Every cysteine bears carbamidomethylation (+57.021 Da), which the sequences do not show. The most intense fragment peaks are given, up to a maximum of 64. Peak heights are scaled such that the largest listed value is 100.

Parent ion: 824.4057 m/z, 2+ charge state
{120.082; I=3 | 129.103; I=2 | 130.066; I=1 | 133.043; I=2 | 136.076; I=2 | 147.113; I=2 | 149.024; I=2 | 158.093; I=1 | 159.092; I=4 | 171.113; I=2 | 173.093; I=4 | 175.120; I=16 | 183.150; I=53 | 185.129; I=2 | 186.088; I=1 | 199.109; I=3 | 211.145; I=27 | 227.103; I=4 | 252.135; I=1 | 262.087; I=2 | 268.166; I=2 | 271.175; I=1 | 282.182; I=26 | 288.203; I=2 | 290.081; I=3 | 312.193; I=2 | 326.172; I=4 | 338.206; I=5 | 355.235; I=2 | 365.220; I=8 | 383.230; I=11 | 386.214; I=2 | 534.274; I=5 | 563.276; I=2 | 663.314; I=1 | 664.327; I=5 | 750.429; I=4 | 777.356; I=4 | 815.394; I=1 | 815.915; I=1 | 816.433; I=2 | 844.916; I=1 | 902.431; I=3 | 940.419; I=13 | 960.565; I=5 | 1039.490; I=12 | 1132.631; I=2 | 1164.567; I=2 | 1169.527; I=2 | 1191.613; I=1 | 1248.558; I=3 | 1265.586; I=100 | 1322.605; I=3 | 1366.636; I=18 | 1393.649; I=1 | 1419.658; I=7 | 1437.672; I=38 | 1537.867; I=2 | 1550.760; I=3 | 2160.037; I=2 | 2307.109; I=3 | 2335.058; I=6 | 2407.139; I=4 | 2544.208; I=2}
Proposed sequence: PIATPEVYNEMLDR
How sure: 98%
PTMs: none; Chemical formula: C72H114N18O24S; Mass error: -0.3 ppm; Share of listed intensity explained: 80%; Cleavages seen: 10 of 13; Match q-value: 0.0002; Source protein: Fructose-bisphosphate aldolase (fba2, A0ABY3Z4Z8); Precursor neutral mass: 1646.797 Da; Order not shown by the fragments: P5-E6, M11-D13
Annotated peaks: immonium Y 136.08; y1-17 158.09; int TP-28 171.11; int AT 173.09; y1 175.12; a2 183.15; int IA 185.13; int TP 199.11; b2 211.15; int PE 227.10; b3 282.18; int PEV 326.17; a4 355.24; b4-18 365.22; b4 383.23; y4 534.27; y5 663.31; y6 777.36; y7 940.42; y8 1039.49; y10-17 1248.56; y10 1265.59; y11 1366.64; y12-18 1419.66; y12 1437.67; y13 1550.76

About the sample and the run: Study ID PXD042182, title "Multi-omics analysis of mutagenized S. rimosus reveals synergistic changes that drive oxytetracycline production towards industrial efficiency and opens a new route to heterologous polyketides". Organism(s): Streptomyces rimosus subsp. rimosus. Sample details: material: cells. The digesting enzyme was trypsin. Spectra from Q Exactive HF. Fragments with a clear isotope pattern were recalculated as singly charged ions.